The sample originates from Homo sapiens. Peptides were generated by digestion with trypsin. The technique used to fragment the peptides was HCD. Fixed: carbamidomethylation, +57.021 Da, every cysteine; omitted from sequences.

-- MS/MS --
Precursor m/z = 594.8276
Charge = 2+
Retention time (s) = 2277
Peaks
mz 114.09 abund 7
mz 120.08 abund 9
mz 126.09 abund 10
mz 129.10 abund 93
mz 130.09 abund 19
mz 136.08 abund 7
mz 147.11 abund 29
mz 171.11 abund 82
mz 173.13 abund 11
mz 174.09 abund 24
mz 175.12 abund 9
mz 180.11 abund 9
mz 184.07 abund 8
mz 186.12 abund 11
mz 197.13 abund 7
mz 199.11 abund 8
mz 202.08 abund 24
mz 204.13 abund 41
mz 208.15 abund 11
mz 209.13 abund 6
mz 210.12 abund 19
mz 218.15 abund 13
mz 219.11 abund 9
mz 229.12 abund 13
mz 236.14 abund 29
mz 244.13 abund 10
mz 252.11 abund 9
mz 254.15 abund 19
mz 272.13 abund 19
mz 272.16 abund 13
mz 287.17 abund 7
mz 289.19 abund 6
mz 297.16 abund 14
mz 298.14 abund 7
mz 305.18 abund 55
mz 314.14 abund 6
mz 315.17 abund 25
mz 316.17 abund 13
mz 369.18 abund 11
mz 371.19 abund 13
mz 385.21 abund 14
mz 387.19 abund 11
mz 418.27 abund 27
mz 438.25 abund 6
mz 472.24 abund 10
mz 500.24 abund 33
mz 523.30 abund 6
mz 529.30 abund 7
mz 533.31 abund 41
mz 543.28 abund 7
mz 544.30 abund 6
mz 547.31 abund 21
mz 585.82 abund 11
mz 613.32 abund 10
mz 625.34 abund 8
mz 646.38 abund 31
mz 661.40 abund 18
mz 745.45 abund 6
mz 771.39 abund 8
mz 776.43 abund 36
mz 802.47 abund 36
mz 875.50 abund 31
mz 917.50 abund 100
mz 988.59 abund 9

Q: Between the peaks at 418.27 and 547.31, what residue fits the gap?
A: A gap of 129.04 fits glutamate (E), residue mass 129.04.

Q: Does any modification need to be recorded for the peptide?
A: Yes - acetylation on the N-terminus.

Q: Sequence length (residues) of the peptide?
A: Length: 11 residues.

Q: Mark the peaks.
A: 129.10 y1-H2O | 130.09 y1-NH3 | 147.11 y1 | 186.12 y2-H2O | 204.13 y2 | 254.15 b2-H2O | 272.13 DGV internal | 272.16 b2 | 287.17 y3-H2O | 305.18 y3 | 369.18 b3-H2O | 371.19 DGVV internal | 385.21 GVVE internal | 387.19 b3 | 418.27 y4 | 523.30 y10++ | 529.30 y5-H2O | 543.28 b5 | 547.31 y5 | 585.82 p-H2O++ | 646.38 y6 | 745.45 y7 | 771.39 b7 | 802.47 y8 | 917.50 y9

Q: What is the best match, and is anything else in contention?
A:
  [Acetyl]-TKDGVVEITGK, probability 99%